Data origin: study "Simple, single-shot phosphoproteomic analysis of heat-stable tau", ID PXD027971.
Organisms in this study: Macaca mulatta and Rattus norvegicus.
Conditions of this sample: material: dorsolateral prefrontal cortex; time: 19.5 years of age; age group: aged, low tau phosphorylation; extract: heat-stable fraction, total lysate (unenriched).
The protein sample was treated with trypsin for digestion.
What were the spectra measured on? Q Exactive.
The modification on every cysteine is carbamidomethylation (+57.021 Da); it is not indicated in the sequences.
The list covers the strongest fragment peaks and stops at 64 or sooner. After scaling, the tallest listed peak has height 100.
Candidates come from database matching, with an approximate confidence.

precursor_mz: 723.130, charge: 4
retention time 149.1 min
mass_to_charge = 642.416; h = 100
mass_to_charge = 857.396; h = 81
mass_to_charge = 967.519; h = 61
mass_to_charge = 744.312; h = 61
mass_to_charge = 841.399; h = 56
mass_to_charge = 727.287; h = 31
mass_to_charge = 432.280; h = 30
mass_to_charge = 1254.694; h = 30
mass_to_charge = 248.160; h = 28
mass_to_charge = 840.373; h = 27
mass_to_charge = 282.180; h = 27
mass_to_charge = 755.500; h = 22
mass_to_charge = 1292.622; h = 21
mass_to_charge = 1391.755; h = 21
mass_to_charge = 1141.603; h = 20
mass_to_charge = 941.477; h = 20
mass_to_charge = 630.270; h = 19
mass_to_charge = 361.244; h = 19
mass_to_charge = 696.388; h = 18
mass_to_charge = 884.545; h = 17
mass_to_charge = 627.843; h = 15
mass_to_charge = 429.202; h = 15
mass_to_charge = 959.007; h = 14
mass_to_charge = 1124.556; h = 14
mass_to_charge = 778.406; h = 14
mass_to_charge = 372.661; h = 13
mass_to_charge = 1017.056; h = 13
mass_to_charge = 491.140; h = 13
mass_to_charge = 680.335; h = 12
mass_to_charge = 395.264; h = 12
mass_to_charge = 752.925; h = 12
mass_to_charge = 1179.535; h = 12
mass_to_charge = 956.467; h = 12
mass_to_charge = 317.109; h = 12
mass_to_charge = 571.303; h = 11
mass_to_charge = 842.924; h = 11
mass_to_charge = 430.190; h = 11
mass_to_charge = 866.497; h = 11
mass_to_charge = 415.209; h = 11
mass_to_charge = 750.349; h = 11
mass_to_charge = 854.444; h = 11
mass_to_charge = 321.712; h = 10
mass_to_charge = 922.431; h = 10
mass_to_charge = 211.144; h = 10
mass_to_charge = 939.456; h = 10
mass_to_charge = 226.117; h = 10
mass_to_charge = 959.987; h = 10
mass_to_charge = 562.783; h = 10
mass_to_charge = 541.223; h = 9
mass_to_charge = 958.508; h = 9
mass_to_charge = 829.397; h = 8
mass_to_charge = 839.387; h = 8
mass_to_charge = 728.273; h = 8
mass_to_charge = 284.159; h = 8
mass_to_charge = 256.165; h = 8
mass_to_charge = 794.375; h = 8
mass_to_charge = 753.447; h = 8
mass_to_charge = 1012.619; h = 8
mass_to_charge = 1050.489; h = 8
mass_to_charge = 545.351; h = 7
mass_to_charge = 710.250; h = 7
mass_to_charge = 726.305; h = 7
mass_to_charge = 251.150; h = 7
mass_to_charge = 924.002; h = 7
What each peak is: 248.160 = y2 +TK, 361.244 = y3 +L, 432.280 = y4 +A, 642.416 = y6 +PI, 321.712 = y6++, 755.500 = y7 +L, 884.545 = y8 +E, 1254.694 = y11 +NQQ, 1391.755 = y12 +H, 696.388 = y12++, 752.925 = y13++ +L, 866.497 = y15++ +NI, 924.002 = y16++ +N[Deamidated], 967.519 = y17++ +S, 1017.056 = y18++ +V, 630.270 = b5, 744.312 = b6 +N, 372.661 = b6++, 857.396 = b7 +L, 429.202 = b7++, 956.467 = b8 +V, 939.456 = b16++, 958.508 = y17-H2O++, 959.007 = y17-NH3++, 226.117 = b2-NH3, 726.305 = b6-H2O, 727.287 = b6-NH3, 839.387 = b7-H2O, 840.373 = b7-NH3, 829.397 = a7, 211.144 = internal LP, 251.150 = internal LH, 282.180 = internal PIA, 317.109 = internal SN[Deamidated]N, 395.264 = internal LPIA, 430.190 = internal SN[Deamidated]NI
Putative peptide: NKEEENLVSN[Deamidated]NILHNQQELPIALTK
How sure: 0.75
Could also be: NKEEENLVSNN[Deamidated]ILHNQQELPIALTK 0.20
The peaks do not settle the modification site.
Neutral mass: 2888.491 Da